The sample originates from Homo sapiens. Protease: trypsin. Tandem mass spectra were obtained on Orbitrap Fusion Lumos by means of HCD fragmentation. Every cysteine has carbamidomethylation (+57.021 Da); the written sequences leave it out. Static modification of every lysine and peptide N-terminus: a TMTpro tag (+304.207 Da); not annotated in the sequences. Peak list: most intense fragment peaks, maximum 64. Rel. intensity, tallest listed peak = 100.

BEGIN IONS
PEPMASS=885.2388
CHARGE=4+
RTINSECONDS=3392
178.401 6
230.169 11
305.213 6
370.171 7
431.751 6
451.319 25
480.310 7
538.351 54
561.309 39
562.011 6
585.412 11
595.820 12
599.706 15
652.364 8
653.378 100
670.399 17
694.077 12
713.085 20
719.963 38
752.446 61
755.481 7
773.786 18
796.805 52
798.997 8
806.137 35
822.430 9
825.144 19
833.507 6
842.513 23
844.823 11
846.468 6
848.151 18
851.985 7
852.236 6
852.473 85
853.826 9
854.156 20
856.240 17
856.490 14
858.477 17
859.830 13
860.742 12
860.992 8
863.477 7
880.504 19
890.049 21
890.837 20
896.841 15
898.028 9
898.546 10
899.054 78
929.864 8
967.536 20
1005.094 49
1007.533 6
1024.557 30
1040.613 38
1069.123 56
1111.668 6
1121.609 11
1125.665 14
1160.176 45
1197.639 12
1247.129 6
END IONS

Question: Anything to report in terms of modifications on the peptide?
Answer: Yes, the peptide bears phosphorylation on S15.

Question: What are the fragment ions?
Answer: 451.319 = y1+ +K | 538.351 = y2+ +S | 653.378 = y3+ +D | 752.446 = y4+ +V | 880.504 = y5+ +Q | 967.536 = y6+ +S | 1024.557 = y7+ +G | 1121.609 = y8+ +P | 561.309 = y8++ | 585.412 = b2++ +KK | 719.963 = b5++ +PGD | 480.310 = b5+++ | 755.481 = b6++ +A | 798.997 = b7++ +S | 842.513 = b8++ +S | 562.011 = b8+++ | 899.054 = b9++ +L | 599.706 = b9+++ | 1005.094 = b11++ +PD | 670.399 = b11+++ | 1040.613 = b12++ +A | 694.077 = b12+++ | 1069.123 = b13++ +G | 713.085 = b13+++ | 1125.665 = b14++ +L | 863.477 = y5-NH3+ | 431.751 = y5-H2O++ | 1007.533 = y7-NH3+ | 595.820 = y9-H3PO4++ | 652.364 = y10-H3PO4++ | 822.430 = y14-H3PO4++ | 833.507 = b8-H2O++ | 890.049 = b9-H2O++ | 1160.176 = b15-H3PO4++ | 860.742 = p-H3PO4++++ | 370.171 = internal-PGSQ | 305.213 = whole tag | 860.992 = p-H3PO4++++ isotope

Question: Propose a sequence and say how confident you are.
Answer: KKPGDASSLPDAGLS[Phospho]PGSQVDSK
ID confidence: confident

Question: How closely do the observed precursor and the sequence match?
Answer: The calculated m/z is 885.2381, so the error is +0.8 ppm.